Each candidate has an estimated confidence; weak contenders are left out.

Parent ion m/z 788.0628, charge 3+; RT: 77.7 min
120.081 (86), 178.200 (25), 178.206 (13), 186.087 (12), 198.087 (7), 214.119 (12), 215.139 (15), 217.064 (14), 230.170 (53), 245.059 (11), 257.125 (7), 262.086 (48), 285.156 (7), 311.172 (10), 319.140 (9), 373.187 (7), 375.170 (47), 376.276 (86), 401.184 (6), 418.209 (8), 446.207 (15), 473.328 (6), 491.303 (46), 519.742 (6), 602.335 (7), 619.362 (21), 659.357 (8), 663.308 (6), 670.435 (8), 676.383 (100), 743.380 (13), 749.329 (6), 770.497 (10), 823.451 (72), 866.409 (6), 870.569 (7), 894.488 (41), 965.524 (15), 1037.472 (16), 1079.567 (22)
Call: M[Oxidation]NLASSFVNGFVNAAFGQDK[TMT6plex], probability 0.99
Mods: oxidation on M1 and a TMT 6/10/11-plex tag on K20
Chemical formula: C102[13C]4H161N26[15N]O32S
Calculated mass: 2361.1626 Da
Mass error: +1.7 ppm
Cleavages seen: 13 of 19
Protein: 26S proteasome non-ATPase regulatory subunit 2 (Psmd2, Q8VDM4)
Measured neutral mass: 2361.167 Da
Ions assigned:
- 120.081: imm F
- 186.087: internal NA
- 198.087: b2-CH4SO
- 214.119: internal VN
- 230.170: tag ion
- 245.059: b2-NH3
- 257.125: internal NAA
- 262.086: b2
- 285.156: internal VNA
- 311.172: b3-CH4SO
- 319.140: internal NGF
- 375.170: b3
- 376.276: y1
- 418.209: a4
- 446.207: b4
- 491.303: y2
- 602.335: y3-NH3
- 619.362: y3
- 659.357: y4-NH3
- 676.383: y4
- 749.329: b7-H2O
- 823.451: y5
- 866.409: b8
- 894.488: y6
- 965.524: y7
- 1037.472: b10
- 1079.567: y8

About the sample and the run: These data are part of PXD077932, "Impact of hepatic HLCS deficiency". Taxonomy: Mus musculus. Experimental condition: run type: fraction series; material: liver; genotype: Hlcs floxed; time: 24 h fasted; tmt mix: eGFP-injected control and iCre-injected Hlcs liver knockout; fraction: 11. The digesting enzyme was trypsin. Note that the data were acquired on Orbitrap Fusion Lumos with HCD fragmentation.